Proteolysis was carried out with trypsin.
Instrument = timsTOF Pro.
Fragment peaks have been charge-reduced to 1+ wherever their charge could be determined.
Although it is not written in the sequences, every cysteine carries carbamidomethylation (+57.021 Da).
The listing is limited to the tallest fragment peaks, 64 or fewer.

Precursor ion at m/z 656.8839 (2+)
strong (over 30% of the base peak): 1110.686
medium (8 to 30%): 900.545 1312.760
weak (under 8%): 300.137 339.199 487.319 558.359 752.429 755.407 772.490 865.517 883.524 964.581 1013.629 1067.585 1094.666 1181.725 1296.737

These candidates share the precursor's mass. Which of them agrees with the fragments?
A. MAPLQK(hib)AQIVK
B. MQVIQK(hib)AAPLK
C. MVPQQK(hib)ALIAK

Answer: A, MAPLQK(hib)AQIVK. In terms of matched b and y ions, the counts are 10 for A, 1 for B and 1 for C.

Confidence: probable
Annotated peaks: 487.319 -> y4 | 558.359 -> y5 | 772.490 -> y6 | 900.545 -> y7 | 1013.629 -> y8 | 1110.686 -> y9 | 1181.725 -> y10 | 300.137 -> b3 | 755.407 -> b6 | 1067.585 -> b9 | 883.524 -> y7-NH3 | 1312.760 -> p | 339.199 -> int(PLQ) | 752.429 -> int(PLQK(hib)AQ)